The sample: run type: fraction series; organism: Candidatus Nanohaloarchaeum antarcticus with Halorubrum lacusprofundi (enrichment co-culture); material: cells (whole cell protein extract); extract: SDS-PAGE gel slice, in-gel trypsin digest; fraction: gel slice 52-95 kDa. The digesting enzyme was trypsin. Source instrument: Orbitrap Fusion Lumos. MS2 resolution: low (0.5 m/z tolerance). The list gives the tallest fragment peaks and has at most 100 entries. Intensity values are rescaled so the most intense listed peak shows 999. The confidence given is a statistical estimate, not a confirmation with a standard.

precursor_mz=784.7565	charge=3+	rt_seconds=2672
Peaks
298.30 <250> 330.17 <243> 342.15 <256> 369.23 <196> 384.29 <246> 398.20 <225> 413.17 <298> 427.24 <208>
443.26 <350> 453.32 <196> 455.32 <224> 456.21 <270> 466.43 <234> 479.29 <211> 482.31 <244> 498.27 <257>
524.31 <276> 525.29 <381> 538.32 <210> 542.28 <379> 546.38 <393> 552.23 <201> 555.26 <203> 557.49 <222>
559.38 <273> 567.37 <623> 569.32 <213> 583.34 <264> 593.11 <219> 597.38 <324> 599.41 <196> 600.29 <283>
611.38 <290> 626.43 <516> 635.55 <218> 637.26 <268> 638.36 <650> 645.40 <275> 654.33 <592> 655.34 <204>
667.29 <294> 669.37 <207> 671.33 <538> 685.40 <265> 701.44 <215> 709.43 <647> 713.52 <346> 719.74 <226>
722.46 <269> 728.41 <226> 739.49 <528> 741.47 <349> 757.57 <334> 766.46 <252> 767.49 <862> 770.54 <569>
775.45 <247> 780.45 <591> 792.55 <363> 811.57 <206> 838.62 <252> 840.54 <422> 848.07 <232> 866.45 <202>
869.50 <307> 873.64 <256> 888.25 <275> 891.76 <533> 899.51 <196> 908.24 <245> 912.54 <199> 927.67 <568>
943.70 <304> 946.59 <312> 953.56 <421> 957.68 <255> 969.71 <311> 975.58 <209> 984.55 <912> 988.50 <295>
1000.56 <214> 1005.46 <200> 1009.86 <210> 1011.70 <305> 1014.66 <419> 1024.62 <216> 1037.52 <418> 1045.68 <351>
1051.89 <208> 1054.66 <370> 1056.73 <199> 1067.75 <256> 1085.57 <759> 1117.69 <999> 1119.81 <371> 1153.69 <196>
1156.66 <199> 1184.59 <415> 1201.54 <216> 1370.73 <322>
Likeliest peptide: TTLVALGGGVIGDITGFAAATYQR (high, 99%)
Mods: none; Molecular formula: C105H170N28O33; Theoretical neutral mass: 2351.2485 Da; Matched intensity: 22%; Bond coverage: 13 of 23; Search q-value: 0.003; Precursor neutral mass: 2351.248 Da
What each peak is:
y3 466.43
y4 567.37
y5 638.36
y6 709.43
y7 780.45
y8 927.67
y9 984.55
y10 1085.57
y13 1370.73
y20++ 969.71
b6 599.41
b9 770.54
b10 869.50
b8 or b16++ 713.52